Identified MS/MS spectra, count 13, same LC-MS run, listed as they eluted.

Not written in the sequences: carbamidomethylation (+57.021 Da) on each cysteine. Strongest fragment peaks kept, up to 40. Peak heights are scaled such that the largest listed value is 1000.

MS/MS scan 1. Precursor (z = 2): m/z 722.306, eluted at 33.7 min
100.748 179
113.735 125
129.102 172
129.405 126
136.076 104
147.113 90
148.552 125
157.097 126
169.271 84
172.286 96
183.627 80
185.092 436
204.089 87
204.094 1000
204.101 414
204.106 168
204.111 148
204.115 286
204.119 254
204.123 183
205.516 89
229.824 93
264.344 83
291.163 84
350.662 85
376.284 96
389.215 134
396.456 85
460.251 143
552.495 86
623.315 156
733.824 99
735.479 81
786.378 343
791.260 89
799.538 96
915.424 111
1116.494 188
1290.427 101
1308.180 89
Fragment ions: 129.10: y1-H2O, 136.08: immonium Y, 147.11: y1, 389.22: y3, 460.25: y4, 623.32: y5, 786.38: y6, 915.42: y7, 1116.49: y9
Possible sequences: {"DDPSNEYYANQK": "99%"}
Intensity explained: 22% | Backbone bonds with an ion: 7 of 11 | Precursor neutral mass: 1442.597 Da | Order not fixed by the main ion series: D1-P3, S4-N5, N10-Q11

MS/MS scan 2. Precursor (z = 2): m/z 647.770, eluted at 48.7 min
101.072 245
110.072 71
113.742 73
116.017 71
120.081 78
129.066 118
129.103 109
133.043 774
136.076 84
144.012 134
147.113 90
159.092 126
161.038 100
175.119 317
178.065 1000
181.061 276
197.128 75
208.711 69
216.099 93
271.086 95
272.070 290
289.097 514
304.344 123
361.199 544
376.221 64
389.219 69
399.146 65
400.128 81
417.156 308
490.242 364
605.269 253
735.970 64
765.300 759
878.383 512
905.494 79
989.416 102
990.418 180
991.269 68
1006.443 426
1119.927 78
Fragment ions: 101.07: immonium Q, 133.04: a1, 159.09: immonium W, 175.12: y1, 271.09: b2-H2O, 272.07: b2-NH3, 289.10: b2, 361.20: y2, 399.15: b3-H2O, 400.13: b3-NH3, 417.16: b3, 490.24: y3, 605.27: y4, 765.30: y5, 878.38: y6, 989.42: y7-NH3, 1006.44: y7
Possible sequences: {"CQQICDEWR": "99%"}
Intensity explained: 65% | Backbone bonds with an ion: 7 of 8 | Precursor neutral mass: 1293.525 Da | Order not fixed by the main ion series: C1-Q2

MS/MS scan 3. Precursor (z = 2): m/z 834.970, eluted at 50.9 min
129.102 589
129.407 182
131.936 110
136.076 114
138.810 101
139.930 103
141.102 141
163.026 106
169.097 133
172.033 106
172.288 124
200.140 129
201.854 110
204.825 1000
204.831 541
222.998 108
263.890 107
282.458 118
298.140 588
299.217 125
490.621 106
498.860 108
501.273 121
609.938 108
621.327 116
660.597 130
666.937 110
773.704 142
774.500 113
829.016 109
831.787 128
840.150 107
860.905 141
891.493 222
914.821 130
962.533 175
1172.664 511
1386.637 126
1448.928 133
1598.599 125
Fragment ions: 129.10: y1-H2O, 136.08: immonium Y, 200.14: b2, 891.49: y8, 962.53: y9, 1172.66: y11
Possible sequences: {"AKPAEPIAPVASVYQK": "90%"}
Intensity explained: 23% | Backbone bonds with an ion: 4 of 15 | Precursor neutral mass: 1667.925 Da | Order not fixed by the main ion series: A1-K2, P3-E5, P6-I7, P9-K16

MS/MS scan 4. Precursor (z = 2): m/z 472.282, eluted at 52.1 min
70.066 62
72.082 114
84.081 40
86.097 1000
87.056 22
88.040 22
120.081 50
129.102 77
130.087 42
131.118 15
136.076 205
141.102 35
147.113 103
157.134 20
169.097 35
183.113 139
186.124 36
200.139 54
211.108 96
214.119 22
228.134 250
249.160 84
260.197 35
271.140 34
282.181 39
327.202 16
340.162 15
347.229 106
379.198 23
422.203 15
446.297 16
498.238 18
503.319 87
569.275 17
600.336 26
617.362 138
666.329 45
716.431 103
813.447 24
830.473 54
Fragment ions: 72.08: immonium V, 84.08: immonium K-NH3, 86.10: immonium L/I, 87.06: immonium N, 129.10: y1-H2O, 130.09: y1-NH3, 147.11: y1, 186.12: internal NV-CO, 200.14: a2, 211.11: b2-NH3, 214.12: internal NV, 228.13: b2, 260.20: y2, 271.14: internal VNG, 327.20: b3, 347.23: y3, 446.30: y4, 503.32: y5, 600.34: y6-NH3, 617.36: y6, 716.43: y7, 813.45: y8-NH3, 830.47: y8
Possible sequences: {"LNVNGVSLK": "99%"}
Intensity explained: 75% | Backbone bonds with an ion: 8 of 8 | Precursor neutral mass: 942.549 Da | Order not fixed by the main ion series: none

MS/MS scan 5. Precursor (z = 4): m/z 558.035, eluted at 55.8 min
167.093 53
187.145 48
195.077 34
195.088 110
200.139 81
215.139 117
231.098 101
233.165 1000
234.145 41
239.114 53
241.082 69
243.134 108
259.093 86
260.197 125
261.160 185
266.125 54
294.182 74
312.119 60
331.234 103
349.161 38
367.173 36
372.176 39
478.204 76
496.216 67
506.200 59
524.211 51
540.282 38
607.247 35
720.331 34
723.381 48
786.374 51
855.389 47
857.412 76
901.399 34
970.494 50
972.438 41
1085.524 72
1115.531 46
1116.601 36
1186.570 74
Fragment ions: 167.09: internal GH-CO, 187.15: internal TI-CO, 195.09: internal GH, 215.14: internal TI, 231.10: internal EE-CO, 233.17: a2, 239.11: internal HT, 241.08: internal EE-H2O, 243.13: internal LE, 259.09: internal EE, 260.20: y2, 261.16: b2, 266.13: internal AGH, 331.23: y3, 367.17: internal AGHT, 372.18: internal LEE, 723.38: y14^2+, 1116.60: y11
Possible sequences: {"FLEEAGHTIDGGTRGEVEAIK": "90%"}
Intensity explained: 67% | Backbone bonds with an ion: 5 of 20 | Precursor neutral mass: 2228.111 Da | Order not fixed by the main ion series: F1-L2, E3-H7, T8-D10, G11-E18, I20-K21

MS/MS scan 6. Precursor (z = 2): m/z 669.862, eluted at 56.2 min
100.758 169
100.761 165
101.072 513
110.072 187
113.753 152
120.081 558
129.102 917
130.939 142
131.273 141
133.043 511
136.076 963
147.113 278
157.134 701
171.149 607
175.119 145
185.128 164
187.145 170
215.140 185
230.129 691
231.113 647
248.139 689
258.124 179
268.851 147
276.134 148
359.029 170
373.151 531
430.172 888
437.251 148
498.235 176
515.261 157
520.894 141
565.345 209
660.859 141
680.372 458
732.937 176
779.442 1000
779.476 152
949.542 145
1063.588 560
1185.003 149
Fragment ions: 101.07: a1, 120.08: immonium F, 129.10: y1-H2O, 136.08: immonium Y, 147.11: y1, 248.14: a2, 258.12: b2-H2O, 276.13: b2, 373.15: b3-NH3, 430.17: b4-NH3, 565.35: y4, 660.86: precursor-H2O^2+, 680.37: y5, 779.44: y6, 949.54: y8, 1063.59: y9
Possible sequences: {"QFNGIVDVYRK": "99%"}
Intensity explained: 57% | Backbone bonds with an ion: 6 of 10 | Precursor neutral mass: 1337.709 Da | Order not fixed by the main ion series: Q1-F2, G4-I5, V8-R10

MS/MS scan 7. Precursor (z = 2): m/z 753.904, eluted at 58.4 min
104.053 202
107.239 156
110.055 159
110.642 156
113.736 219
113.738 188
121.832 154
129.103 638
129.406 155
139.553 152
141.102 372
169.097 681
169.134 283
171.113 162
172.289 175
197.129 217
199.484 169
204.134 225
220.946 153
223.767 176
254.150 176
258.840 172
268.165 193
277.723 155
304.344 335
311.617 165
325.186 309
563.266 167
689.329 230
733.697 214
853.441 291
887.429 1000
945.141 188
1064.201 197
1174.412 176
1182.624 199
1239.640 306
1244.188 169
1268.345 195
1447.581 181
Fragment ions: 104.05: immonium M, 129.10: y1-H2O, 141.10: a2, 169.10: b2, 204.13: y2, 254.15: internal PVG, 268.17: b3, 325.19: b4, 689.33: y6, 887.43: y8, 1182.62: y11, 1239.64: y12
Possible sequences: {"APVGPVVPTPEQMGK": "90%"}
Intensity explained: 46% | Backbone bonds with an ion: 6 of 14 | Precursor neutral mass: 1505.793 Da | Order not fixed by the main ion series: A1-P2, P5-V7, P8-T9, P10-M13, G14-K15

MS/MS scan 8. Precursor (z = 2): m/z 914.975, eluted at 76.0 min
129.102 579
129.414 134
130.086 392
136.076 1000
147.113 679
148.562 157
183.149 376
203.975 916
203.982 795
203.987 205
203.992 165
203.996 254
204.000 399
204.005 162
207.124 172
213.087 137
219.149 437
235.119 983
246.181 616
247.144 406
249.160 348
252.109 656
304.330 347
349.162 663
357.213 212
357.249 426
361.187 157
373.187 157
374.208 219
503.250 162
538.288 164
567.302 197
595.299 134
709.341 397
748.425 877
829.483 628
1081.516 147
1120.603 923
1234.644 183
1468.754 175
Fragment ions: 129.10: y1-H2O, 130.09: y1-NH3, 136.08: immonium Y, 147.11: y1, 207.12: internal PH-CO, 219.15: a2, 235.12: internal PH, 246.18: y2, 247.14: b2, 252.11: internal HN, 349.16: internal NPH, 357.21: y3-H2O, 361.19: b3, 373.19: internal PFQ, 374.21: internal PLY, 503.25: internal PLYE, 538.29: y4, 567.30: a5, 595.30: b5, 709.34: b6, 748.43: y6, 1081.52: b9, 1120.60: y9, 1234.64: y10, 1468.75: y12
Possible sequences: {"VFNPHNPFQPLYEVK": "99%"}
Intensity explained: 66% | Backbone bonds with an ion: 8 of 14 | Precursor neutral mass: 1827.935 Da | Order not fixed by the main ion series: V1-F2, P4-H5, P7-Q9, P10-L11, Y12-E13

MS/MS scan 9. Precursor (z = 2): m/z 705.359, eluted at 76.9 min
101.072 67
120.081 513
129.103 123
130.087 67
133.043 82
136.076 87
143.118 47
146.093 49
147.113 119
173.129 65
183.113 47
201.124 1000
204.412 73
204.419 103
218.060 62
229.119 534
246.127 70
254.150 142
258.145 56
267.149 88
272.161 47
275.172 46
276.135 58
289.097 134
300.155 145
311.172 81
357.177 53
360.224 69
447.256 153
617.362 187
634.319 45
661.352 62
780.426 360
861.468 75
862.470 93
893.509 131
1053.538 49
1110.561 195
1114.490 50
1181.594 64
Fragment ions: 129.10: y1-H2O, 130.09: y1-NH3, 133.04: immonium C(cam), 136.08: immonium Y, 147.11: y1, 201.12: a2, 218.06: internal GC, 229.12: b2, 258.15: internal GLS, 272.16: a3, 289.10: internal AGC, 300.16: b3, 357.18: b4, 360.22: y3, 447.26: y4, 617.36: y6, 780.43: y7, 893.51: y8, 1053.54: y9, 1110.56: y10, 1181.59: y11
Possible sequences: {"DLAGCIYGLSNVK": "99%"}
Intensity explained: 68% | Backbone bonds with an ion: 9 of 12 | Precursor neutral mass: 1408.703 Da | Order not fixed by the main ion series: D1-L2, G8-L9, N11-V12

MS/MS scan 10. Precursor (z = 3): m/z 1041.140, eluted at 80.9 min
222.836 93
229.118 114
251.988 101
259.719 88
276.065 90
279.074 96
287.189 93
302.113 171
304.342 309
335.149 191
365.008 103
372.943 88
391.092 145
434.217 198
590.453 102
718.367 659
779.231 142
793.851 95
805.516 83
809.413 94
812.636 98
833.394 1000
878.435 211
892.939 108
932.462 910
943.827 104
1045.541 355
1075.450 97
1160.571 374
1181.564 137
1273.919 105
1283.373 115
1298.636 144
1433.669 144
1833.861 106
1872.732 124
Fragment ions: 229.12: b2, 276.07: internal CD, 302.11: internal WD, 335.15: y2, 391.09: internal CDD, 434.22: y3, 718.37: y6, 833.39: y7, 878.44: b8, 932.46: y8, 1045.54: y9, 1160.57: y10, 1181.56: b11-H2O, 1298.64: b12, 1433.67: y12
Possible sequences: {"VEVLHNGEYGTVCDDSWDIVDANVVCR": "90%"}
Intensity explained: 67% | Backbone bonds with an ion: 11 of 26 | Precursor neutral mass: 3120.398 Da | Order not fixed by the main ion series: V1-E2, V3-E8, Y9-V12, C13-D15, S16-W17, A22-V24, C26-R27

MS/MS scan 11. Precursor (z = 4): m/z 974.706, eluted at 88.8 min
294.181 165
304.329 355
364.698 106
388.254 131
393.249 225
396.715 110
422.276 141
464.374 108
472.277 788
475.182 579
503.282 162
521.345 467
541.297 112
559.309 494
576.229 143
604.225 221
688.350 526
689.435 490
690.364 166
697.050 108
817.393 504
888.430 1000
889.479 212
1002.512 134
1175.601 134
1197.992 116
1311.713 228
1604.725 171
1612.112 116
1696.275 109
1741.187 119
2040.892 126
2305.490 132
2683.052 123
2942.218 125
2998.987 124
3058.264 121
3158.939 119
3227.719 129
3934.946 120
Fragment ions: 294.18: internal PPV, 393.25: internal PPVV, 422.28: b4, 472.28: y4, 475.18: internal PFDD, 521.35: b5, 541.30: y5-H2O, 559.31: y5, 604.23: internal PFDDE, 688.35: y6, 689.44: b7, 817.39: y7, 888.43: y8, 1604.73: y14
Possible sequences: {"KPPVVPAPGGCGGIFTDASHCWPFDDEIAEESPDLK": "90%"}
Intensity explained: 62% | Backbone bonds with an ion: 9 of 35 | Precursor neutral mass: 3894.795 Da | Order not fixed by the main ion series: K1-V4, P6-A7, P8-W22, P23-I28, P33-K36

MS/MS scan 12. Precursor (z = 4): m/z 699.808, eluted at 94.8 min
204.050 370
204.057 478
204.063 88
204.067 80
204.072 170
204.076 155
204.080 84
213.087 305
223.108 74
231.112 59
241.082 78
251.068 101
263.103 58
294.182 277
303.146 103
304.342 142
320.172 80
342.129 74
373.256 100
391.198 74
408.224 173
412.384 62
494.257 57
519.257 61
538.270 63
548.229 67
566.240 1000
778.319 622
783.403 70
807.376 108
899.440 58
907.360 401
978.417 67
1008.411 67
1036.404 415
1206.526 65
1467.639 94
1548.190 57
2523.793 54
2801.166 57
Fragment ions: 213.09: internal DP, 263.10: internal FD, 294.18: y2, 303.15: b2-NH3, 320.17: b2, 342.13: internal PDE, 391.20: y3-NH3, 408.22: y3, 519.26: y4-H2O, 548.23: b4-H2O, 566.24: b4, 778.32: b6, 783.40: y6, 807.38: y13^2+, 907.36: b7, 1008.41: a8, 1036.40: b8
Possible sequences: {"YRMDPDEEFDEDSLRDFVENFK": "90%"}
Intensity explained: 60% | Backbone bonds with an ion: 9 of 21 | Precursor neutral mass: 2795.203 Da | Order not fixed by the main ion series: Y1-R2, M3-D4, P5-D6, D10-D16, F17-E19, F21-K22

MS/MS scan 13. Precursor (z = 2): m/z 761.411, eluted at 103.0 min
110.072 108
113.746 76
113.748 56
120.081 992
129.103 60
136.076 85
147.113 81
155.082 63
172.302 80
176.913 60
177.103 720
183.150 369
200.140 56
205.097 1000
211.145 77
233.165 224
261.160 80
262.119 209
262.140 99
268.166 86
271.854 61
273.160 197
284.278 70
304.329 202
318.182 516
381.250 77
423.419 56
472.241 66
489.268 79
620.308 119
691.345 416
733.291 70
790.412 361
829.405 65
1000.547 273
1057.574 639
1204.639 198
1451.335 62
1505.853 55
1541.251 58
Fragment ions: 120.08: immonium F, 129.10: y1-H2O, 147.11: y1, 155.08: internal GP, 177.10: a2, 183.15: internal PI-CO, 205.10: b2, 211.15: internal PI, 233.17: internal FL-CO, 261.16: internal FL, 262.14: y2, 268.17: internal GPI, 318.18: b3, 381.25: internal PIVA, 472.24: y4-NH3, 489.27: y4, 620.31: y5, 691.35: y6, 790.41: y7, 1000.55: y9, 1057.57: y10, 1204.64: y11
Possible sequences: {"GFLFGPIVAMNLDK": "99%"}
Intensity explained: 80% | Backbone bonds with an ion: 10 of 13 | Precursor neutral mass: 1520.807 Da | Order not fixed by the main ion series: G1-F2, P6-I7, N11-L12

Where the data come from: Peptides were produced with trypsin as the protease. Data acquired on Q Exactive.